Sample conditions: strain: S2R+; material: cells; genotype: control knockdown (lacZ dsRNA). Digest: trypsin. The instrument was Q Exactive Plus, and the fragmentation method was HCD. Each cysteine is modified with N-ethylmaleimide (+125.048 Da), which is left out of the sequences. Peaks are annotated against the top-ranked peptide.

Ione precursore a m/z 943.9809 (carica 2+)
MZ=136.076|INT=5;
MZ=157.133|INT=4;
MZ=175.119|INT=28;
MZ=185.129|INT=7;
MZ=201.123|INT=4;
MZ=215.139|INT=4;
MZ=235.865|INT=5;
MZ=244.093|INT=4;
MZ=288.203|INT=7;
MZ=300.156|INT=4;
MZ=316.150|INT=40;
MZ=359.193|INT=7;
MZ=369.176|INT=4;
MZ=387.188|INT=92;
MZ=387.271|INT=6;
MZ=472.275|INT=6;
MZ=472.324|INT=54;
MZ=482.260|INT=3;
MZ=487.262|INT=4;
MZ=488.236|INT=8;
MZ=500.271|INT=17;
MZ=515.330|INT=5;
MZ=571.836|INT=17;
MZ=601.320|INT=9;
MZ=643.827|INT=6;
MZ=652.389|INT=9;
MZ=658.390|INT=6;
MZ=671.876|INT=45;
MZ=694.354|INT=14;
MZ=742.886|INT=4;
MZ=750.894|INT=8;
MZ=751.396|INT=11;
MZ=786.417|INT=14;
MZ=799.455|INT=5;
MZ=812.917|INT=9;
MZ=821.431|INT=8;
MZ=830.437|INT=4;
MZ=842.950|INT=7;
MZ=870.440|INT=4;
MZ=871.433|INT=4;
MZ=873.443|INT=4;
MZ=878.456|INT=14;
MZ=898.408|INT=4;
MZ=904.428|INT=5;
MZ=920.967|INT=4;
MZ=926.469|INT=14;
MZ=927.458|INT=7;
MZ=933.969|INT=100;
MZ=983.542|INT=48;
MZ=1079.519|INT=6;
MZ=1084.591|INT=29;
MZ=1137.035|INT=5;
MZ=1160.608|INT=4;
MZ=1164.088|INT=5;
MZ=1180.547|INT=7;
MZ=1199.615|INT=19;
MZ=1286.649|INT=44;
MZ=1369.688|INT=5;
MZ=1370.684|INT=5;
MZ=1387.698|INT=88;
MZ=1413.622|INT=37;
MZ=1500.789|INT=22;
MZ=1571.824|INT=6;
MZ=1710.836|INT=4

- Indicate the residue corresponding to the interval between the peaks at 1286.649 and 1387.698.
  The residue mass of threonine (T) is 101.048, which matches the gap of 101.049.

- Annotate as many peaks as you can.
  175.119 y1 +R, 288.203 y2 +L, 387.271 y3 +V, 515.330 y4 +Q, 652.389 y5 +H, 799.455 y6 +F, 983.542 y8 +PS, 1084.591 y9 +T, 1199.615 y10 +D, 1286.649 y11 +S, 643.827 y11 2+, 1387.698 y12 +T, 694.354 y12 2+, 1500.789 y13 +I, 750.894 y13 2+, 1571.824 y14 +A, 786.417 y14 2+, 842.950 y15 2+ +I, 316.150 b3 +SDI, 387.188 b4 +A, 500.271 b5 +I, 601.320 b6 +T, 904.428 b9 +SDT, 1369.688 y12-H2O, 369.176 b4-H2O, 482.260 b5-H2O, 359.193 a4, 472.275 a5, 157.133 int. IA-CO, 185.129 int. IA, 215.139 int. IT, 300.156 int. DIA, 751.396 y13 2+ isotope, 1370.684 y12-H2O isotope

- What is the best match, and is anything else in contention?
  SDIAITSDTPSFHQVLR, secure, 99%

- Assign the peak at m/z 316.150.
  The peak at m/z 316.150 is the ion b3, which here means the first 3 residues (SDI), charge 1+.

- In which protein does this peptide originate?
  FHIP family protein CG3558 (CG3558, Q9VQK0), residues 737 to 753; it is shared, with other genes numbering 1.

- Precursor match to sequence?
  Using the theoretical m/z of 943.9840, one obtains an error of -3.3 ppm.